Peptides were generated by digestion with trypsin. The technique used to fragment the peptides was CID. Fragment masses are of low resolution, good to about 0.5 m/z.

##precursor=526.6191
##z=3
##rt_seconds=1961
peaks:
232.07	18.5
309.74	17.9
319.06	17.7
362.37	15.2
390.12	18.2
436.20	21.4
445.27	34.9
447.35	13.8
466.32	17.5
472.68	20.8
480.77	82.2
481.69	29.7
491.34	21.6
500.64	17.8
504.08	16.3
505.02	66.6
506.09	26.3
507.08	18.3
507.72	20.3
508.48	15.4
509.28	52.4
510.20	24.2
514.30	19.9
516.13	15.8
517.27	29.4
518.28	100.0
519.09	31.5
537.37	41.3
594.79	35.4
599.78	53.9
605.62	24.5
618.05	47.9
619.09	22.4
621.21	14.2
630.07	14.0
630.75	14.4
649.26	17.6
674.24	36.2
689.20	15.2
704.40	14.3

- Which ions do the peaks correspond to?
  m/z 480.77: b10++
m/z 505.02: y5+
m/z 618.05: y6+
m/z 537.37: b11++
m/z 674.24: b14++
m/z 594.79: b12++
m/z 445.27: b9++
m/z 506.09: y5+ isotope
m/z 619.09: y6+ isotope
m/z 232.07: y2+
m/z 390.12: y4+
m/z 309.74: y6++
m/z 319.06: y3+
m/z 689.20: y7+
m/z 704.40: y14++
m/z 630.07: b13++

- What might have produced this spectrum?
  {"AVAHQPVSVAIDASGR": 0.99}

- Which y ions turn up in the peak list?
  y2, y3, y4, y5, y6, y7 and y14.

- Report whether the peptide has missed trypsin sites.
  No missed cleavages.

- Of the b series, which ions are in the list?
  b9, b10, b11, b12, b13 and b14.

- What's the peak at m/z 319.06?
  The peak at m/z 319.06 is assigned to y3+, which represents the last 3 residues (SGR), charge 1+.